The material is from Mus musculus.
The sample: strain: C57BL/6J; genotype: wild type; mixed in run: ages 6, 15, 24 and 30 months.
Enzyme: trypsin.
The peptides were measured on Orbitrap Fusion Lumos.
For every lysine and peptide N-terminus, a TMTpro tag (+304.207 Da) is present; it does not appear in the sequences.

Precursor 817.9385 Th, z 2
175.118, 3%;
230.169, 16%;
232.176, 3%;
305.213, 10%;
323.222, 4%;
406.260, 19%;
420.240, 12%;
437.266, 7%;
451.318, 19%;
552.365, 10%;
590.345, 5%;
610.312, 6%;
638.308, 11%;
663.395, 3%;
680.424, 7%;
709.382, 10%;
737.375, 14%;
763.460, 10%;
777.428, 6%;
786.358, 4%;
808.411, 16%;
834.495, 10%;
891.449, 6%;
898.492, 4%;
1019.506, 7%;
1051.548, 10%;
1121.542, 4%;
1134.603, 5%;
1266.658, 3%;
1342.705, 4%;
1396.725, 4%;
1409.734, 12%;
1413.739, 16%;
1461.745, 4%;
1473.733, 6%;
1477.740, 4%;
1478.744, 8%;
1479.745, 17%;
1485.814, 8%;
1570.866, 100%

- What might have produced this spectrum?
  DW[+31.9898]VAM[+15.9949]QTK [strong]

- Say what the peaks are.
  451.318: y1+; 808.411: b4+; 737.375: b3+; 420.240: b1+; 638.308: b2+; 709.382: a3+; 763.460: y4-CH4SO+; 305.213: intact tag; 834.495: y5-CH4SO+; 552.365: y2+; 680.424: y3+; 1019.506: b6-CH4SO+; 891.449: b5-CH4SO+; 610.312: a2+; 898.492: y5+; 663.395: y3-NH3+

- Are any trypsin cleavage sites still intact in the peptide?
  None.

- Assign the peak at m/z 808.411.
  The signal at m/z 808.411 is annotated b4+: the first 4 residues (DWVA), charge 1+.

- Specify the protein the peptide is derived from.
  Cytochrome c oxidase subunit 4 isoform 1, mitochondrial (Cox4i1, P19783), residues 136 to 143.

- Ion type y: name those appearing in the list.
  y1, y2, y3 and y5.